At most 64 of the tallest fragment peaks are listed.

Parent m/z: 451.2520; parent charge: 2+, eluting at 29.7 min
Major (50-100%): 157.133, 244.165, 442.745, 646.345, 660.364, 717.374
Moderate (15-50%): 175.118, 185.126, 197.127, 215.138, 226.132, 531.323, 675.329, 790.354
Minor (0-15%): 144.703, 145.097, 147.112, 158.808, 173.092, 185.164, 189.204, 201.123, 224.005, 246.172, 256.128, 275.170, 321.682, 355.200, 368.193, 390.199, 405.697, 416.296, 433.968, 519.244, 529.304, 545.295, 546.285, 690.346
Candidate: ALATATEPK (confidence 99%)
Mods: none
Error: -2.4 ppm
Bond coverage: 6 of 8
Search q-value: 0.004
Order taken from the database: A1-L2, A5-T6
Fragment assignments: y1 +K at 147.112 | y2 +P at 244.165 | y5 +ATE at 545.295 | y6 +T at 646.345 | y7 +A at 717.374 | b2 +AL at 185.126 | b6 at 529.304 | y3-H2O at 355.200 | a2 at 157.133 | parent-NH3^2 at 442.745 | int(AT-CO) at 145.097 | int(AT) at 173.092

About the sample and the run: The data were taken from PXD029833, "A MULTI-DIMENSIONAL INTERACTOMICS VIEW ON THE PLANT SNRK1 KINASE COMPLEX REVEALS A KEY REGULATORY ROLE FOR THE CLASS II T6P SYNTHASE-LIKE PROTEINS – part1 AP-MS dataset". This one is from Arabidopsis thaliana. The sample was digested using trypsin.